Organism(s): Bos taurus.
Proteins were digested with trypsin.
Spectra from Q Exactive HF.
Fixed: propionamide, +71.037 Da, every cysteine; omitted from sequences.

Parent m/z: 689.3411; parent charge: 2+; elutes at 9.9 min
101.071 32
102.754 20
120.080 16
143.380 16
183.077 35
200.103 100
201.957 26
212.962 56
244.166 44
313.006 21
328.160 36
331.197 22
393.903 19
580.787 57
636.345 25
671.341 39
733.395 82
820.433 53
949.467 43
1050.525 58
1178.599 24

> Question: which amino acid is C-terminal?
Residue: lysine (K).

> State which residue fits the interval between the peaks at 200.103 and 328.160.
A difference of 128.057 is observed; it matches glutamine (Q), residue mass 128.059.

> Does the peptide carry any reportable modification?
No modification to report.

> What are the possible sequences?
AQQTESPPHASPK - 99%

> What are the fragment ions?
244.166 → y2
331.197 → y3
636.345 → y6
733.395 → y7
820.433 → y8
949.467 → y9
1050.525 → y10
1178.599 → y11
200.103 → b2
328.160 → b3
580.787 → y11-H2O^2+
183.077 → b2-NH3
101.071 → immonium Q